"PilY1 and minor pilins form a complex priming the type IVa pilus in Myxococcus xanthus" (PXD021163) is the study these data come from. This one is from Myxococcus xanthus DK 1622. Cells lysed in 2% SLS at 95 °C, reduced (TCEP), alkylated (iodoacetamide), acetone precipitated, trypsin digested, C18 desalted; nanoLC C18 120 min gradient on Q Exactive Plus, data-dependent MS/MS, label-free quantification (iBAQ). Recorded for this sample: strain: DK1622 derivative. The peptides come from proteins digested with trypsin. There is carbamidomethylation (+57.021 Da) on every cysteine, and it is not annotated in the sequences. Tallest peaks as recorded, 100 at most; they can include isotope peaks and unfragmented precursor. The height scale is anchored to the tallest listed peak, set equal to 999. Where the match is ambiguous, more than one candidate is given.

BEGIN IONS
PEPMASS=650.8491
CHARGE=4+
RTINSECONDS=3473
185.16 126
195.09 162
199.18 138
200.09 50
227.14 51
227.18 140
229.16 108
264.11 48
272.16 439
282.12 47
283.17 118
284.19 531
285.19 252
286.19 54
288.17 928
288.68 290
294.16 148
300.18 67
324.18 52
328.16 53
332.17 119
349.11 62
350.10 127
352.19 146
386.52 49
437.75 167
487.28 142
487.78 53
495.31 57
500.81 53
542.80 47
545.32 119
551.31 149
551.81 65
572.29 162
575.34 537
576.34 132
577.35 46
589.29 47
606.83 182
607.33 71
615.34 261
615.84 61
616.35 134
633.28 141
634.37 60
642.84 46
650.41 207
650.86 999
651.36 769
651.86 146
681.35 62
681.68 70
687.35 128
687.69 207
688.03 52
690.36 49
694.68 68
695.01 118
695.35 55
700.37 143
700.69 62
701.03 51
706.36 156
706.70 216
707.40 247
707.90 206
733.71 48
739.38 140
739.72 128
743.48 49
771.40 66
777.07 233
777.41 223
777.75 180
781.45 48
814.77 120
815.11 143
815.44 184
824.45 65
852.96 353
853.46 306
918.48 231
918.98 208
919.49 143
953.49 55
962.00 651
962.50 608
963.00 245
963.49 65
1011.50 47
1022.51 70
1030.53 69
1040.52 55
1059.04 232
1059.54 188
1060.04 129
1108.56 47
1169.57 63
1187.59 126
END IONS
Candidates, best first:
1) SAILVGHSMGSFIAQQVALDFPRR - secure, 99%
Modifications: none | Calculated mass: 2599.3693 Da | Precursor error: -0.8 ppm | Explained intensity: 65% | Source protein: Hydrolase, alpha/beta fold family (MXAN_0201, Q1DFU0) | Location: 138-161 | Organism: Myxococcus xanthus | Observed mass: 2599.367 Da | Order taken from the database: S1-A2, I13-A14, A18-L19, F21-R24
Peak annotations: int(GH) at 195.09; int(IL-CO) at 199.18; int(IL) at 227.18; int(GHS-H2O) at 264.11; b3 at 272.16; int(GHS) at 282.12; y4^2 at 288.17; y4^2 iso1 at 288.68; int(VGH) at 294.16; int(AQQ) at 328.16; y7^2 at 437.75; y8^2 at 487.28; y8^2 iso1 at 487.78; y9-NH3^2 at 542.80; y9^2 at 551.31; y9^2 iso1 at 551.81; y4 at 575.34; y4 iso1 at 576.34; y4 iso2 at 577.35; y10-NH3^2 at 606.83; y10-NH3^2 iso1 at 607.33; y10^2 at 615.34; y18^3 at 687.35; y18^3 iso1 at 687.69; y18^3 iso2 at 688.03; y5 at 690.36; y19^3 at 706.36; y19^3 iso1 at 706.70; y12^2 at 707.40; y12^2 iso1 at 707.90; y20^3 at 739.38; y20^3 iso1 at 739.72; y21^3 at 777.07; y21^3 iso1 at 777.41; y21^3 iso2 at 777.75; y22^3 at 814.77; y22^3 iso1 at 815.11; y22^3 iso2 at 815.44; y14^2 at 824.45; y15^2 at 852.96; y15^2 iso1 at 853.46; y16^2 at 918.48; y16^2 iso1 at 918.98; y16^2 iso2 at 919.49; b10 at 953.49; y17^2 at 962.00; y17^2 iso1 at 962.50; y17^2 iso2 at 963.00; b11-H2O at 1022.51; y18^2 at 1030.53; b11 at 1040.52; y19^2 at 1059.04; y19^2 iso1 at 1059.54; y19^2 iso2 at 1060.04; y20^2 at 1108.56; b12-H2O at 1169.57; b12 at 1187.59